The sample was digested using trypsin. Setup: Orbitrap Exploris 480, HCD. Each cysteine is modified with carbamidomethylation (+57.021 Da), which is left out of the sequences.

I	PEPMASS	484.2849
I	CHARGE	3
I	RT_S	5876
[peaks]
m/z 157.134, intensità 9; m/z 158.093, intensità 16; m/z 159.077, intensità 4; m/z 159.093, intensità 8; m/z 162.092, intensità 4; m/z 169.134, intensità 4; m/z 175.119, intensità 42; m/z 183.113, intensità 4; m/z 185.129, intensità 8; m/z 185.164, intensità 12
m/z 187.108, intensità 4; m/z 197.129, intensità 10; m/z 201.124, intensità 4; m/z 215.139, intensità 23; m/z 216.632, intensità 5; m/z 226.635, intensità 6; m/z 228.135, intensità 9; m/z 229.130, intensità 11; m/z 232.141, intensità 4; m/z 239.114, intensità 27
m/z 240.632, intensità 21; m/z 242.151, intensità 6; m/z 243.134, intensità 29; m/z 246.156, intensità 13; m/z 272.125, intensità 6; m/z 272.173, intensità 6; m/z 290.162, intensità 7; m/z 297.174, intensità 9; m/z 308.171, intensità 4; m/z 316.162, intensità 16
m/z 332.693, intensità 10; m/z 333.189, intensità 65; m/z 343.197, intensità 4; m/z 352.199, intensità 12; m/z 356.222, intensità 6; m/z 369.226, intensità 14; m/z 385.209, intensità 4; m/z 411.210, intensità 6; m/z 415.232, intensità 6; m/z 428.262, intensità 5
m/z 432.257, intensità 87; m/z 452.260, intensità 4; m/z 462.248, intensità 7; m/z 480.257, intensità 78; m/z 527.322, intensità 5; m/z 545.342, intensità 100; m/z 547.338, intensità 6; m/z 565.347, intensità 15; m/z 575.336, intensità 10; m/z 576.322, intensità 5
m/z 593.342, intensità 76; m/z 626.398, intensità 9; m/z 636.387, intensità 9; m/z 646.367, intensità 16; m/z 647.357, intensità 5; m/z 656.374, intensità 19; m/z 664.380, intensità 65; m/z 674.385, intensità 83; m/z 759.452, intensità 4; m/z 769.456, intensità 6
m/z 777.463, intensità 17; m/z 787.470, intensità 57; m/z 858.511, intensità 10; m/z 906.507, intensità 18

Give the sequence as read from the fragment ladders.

The precursor at m/z 484.2849, charge 3+, has a neutral mass of 1449.833 Da.

y ions, from the C-terminus, starting at water plus a proton (19.018):
y1 175.119: +156.101 = R
y2 246.156: +71.037 = A
y3 333.189: +87.033 = S
y4 432.257: +99.068 = V
y5 545.342: +113.085 = L/I
y6 674.385: +129.043 = E
y7 787.470: +113.085 = L/I
y8 858.511: +71.041 = A
The last y ion falls 592.33 short of MH+, which corresponds to an unassigned stretch

b ions: N-terminus first, starting mass one proton (1.007):
b2 239.114: +238.107 = possibly H + T
b3 352.199: +113.085 = L/I
b4 480.257: +128.058 = Q
b5 593.342: +113.085 = L/I
b6 664.380: +71.038 = A
b7 777.463: +113.083 = L/I
b8 906.507: +129.044 = E

That gives [238.107 Da]LQLALELVSAR; these steps do not settle the rest. L = Leu or Ile.

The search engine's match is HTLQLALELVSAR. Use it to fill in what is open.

HT weighs 238.107, for the gap of 238.107.
Total: 1449.830 Da calculated, 1449.833 Da from the precursor.

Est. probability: 99%
Annotated peaks: y5 (545.342) | y4 (432.257) | y6 (674.385) | b4 (480.257) | b5 (593.342) | y3 (333.189) | b6 (664.380) | y7 (787.470) | y1 (175.119) | internal LE (243.134) | b2 (239.114) | internal TL (215.139) | b4²⁺ (240.632) | y6-H2O (656.374) | b8 (906.507) | b7 (777.463) | y3-NH3 (316.162) | b6-H2O (646.367) | y1-NH3 (158.093) | a5 (565.347) | y2 (246.156) | b3 (352.199) | y2-NH3 (229.130) | y8 (858.511) | b6²⁺ (332.693) | internal TL-H2O (197.129) | b5-H2O (575.336) | b5²⁺ (297.174) | a6 (636.387) | internal LA-CO (157.134) | internal LA (185.129) | b4-H2O (462.248) | y4-NH3 (415.232) | internal LEL (356.222) | internal LQ (242.151) | y7-H2O (769.456) | b6-NH3 (647.357) | y4²⁺ (216.632) | internal SA (159.077) | a4 (452.260) | internal TLQ (343.197) | b7-H2O (759.452) | internal VS (187.108)